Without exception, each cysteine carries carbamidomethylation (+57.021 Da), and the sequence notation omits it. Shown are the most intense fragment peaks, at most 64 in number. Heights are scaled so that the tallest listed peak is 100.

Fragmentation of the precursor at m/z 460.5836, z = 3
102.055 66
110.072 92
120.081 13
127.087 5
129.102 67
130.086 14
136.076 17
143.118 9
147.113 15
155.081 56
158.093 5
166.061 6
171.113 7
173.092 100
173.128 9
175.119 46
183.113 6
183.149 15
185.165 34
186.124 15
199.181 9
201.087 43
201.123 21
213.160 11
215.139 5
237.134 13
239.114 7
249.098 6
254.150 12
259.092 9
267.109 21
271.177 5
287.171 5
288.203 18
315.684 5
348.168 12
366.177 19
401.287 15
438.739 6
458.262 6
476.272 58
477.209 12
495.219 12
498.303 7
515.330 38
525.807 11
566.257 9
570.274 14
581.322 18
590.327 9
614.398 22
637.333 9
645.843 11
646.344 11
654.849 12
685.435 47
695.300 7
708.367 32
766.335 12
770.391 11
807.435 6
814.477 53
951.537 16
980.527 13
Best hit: AEEVHEAVNLLR
Confidence: 99%
PTMs: none; Chemical formula: C59H98N18O20; From protein: NADPH-dependent butanol dehydrogenase (COPRO5265_1050, B5Y9C1); Position in protein: 70-81; Taxon: Coprothermobacter proteolyticus; Precursor neutral mass: 1378.729 Da; Order taken from the database: none
Peak assignments: Imm-E = 102.055; Imm-H = 110.072; internal AV-CO = 143.118; y1-NH3 = 158.093; internal AV = 171.113; a2 = 173.092; y1 = 175.119; b2 = 201.087; internal VH = 237.134; internal HE-CO = 239.114; internal HE-H2O = 249.098; internal EE = 259.092; internal HE = 267.109; y2-NH3 = 271.177; y2 = 288.203; internal EVH-H2O = 348.168; internal EVH = 366.177; y3 = 401.287; y8²⁺ = 476.272; internal EEVH = 495.219; y4-NH3 = 498.303; y4 = 515.330; y9²⁺ = 525.807; b5 = 566.257; y10-H2O²⁺ = 581.322; y10²⁺ = 590.327; y5 = 614.398; y11-H2O²⁺ = 645.843; y11-H2O²⁺ 13C = 646.344; y11²⁺ = 654.849; y6 = 685.435; b6 = 695.300; b7 = 766.335; y7 = 814.477; y8 = 951.537

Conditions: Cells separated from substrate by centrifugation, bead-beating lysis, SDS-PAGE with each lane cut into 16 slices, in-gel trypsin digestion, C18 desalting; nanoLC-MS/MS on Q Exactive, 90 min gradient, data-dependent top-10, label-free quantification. Conditions of this sample: organism: SEM1b microbial consortium (Ruminiclostridium thermocellum, Coprothermobacter proteolyticus, Methanothermobacter thermautotrophicus and others); material: cells from culture; medium: spruce cellulose medium; time: 23 h. For digestion, trypsin was used. MS instrument: Q Exactive | fragmentation: HCD.